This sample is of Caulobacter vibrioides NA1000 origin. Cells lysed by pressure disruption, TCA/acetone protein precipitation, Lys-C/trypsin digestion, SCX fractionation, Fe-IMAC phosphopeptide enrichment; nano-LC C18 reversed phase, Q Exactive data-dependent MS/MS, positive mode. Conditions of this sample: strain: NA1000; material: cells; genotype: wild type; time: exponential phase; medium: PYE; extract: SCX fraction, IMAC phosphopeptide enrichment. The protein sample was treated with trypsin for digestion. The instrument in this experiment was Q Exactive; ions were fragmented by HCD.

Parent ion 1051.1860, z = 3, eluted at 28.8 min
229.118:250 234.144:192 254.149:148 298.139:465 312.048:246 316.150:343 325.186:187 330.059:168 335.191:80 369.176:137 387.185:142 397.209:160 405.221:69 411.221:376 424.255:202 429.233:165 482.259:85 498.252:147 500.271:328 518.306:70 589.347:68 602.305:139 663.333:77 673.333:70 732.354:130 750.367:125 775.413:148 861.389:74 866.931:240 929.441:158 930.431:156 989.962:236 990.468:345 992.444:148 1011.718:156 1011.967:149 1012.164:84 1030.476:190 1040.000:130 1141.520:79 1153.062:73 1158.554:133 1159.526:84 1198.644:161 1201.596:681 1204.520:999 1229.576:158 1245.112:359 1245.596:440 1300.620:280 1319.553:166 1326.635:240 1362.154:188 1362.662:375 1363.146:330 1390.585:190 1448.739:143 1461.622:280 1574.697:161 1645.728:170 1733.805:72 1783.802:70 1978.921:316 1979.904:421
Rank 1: DLSLAYSPGVAVPVHAIAADPDMAYEYTSK [confident]
Mods: none; Chemical formula: C142H215N33O46S; Theoretical neutral mass: 3150.5220 Da; Backbone bonds with an ion: 19 of 29; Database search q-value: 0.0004; Taxon: Caulobacter vibrioides; Neutral mass: 3150.536 Da
Explained peaks: y10 = 1204.520, y23++ = 1201.596, b3-H2O = 298.139, b4-H2O = 411.221, y26++ iso1 = 1362.662, y24++ = 1245.112, y18++ iso1 = 990.468, b3 = 316.150, b5 = 500.271, y18 = 1978.921, y13 = 1461.622, b2 = 229.118, y25++ = 1326.635, y18++ = 989.962, internal PGVAV = 424.255, y2 = 234.144, y12 = 1390.585, y26++ = 1362.154, internal PGVA = 325.186, y15 = 1645.728, y11 = 1319.553, b4 = 429.233, y14 = 1574.697, internal PGV = 254.149, y8 = 992.444, y4 = 498.252, b7-H2O = 732.354, b7 = 750.367, b5-H2O = 482.259, y3 = 335.191, b6 = 663.333, y7 = 861.389, y22++ = 1153.062, internal PVHAI = 518.306, internal PVHA = 405.221, internal PVHAIA = 589.347